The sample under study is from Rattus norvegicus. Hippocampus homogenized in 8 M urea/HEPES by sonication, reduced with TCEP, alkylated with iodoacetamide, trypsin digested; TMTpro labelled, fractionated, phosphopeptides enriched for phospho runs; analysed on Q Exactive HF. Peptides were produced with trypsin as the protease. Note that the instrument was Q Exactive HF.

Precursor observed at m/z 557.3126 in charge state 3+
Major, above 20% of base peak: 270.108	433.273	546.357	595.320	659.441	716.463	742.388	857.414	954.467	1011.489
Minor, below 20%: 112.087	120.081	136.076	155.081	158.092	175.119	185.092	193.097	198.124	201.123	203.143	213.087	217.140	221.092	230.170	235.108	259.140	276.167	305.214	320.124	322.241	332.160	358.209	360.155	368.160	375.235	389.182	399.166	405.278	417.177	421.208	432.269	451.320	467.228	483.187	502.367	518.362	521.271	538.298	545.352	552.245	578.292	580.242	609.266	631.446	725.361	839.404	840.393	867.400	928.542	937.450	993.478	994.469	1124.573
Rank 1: [+304.2071]-QLLGPDFGYVTR, 0.99
Modifications: a TMTpro tag on the N-terminus | Elemental formula: C71[13C]7H121N17[15N]2O21 | Calculated monoisotopic mass: 1668.9160 Da | Error: -0.0 ppm | Share of listed intensity explained: 95% | Bonds covered: 11 of 11 | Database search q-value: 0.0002 | Organism: Rattus norvegicus | Measured neutral mass: 1668.916 Da
Identified fragments: imm R-NH3 112.087, imm F 120.081, imm Y 136.076, int(GP) 155.081, y1-NH3 158.092, y1 175.119, int(PD-CO) 185.092, int(GY-CO) 193.097, int(VT) 201.123, int(PD) 213.087, int(GY) 221.092, y2-NH3 259.140, int(GPD) 270.108, y2 276.167, tag ion 305.214, int(DFG) 320.124, y3-NH3 358.209, int(PDF) 360.155, int(FGY) 368.160, y3 375.235, a1 405.278, int(GPDF) 417.177, int(GYVT) 421.208, b1 433.273, int(FGYV) 467.228, int(DFGY) 483.187, a2 518.362, y4-NH3 521.271, y4 538.298, b2 546.357, y5-NH3 578.292, int(PDFGY) 580.242, y5 595.320, a3 631.446, b3 659.441, b4 716.463, y6-NH3 725.361, y6 742.388, y7-H2O 839.404, y7-NH3 840.393, y7 857.414, b6 928.542, y8 954.467, y9-H2O 993.478, y9-NH3 994.469, y9 1011.489, y10 1124.573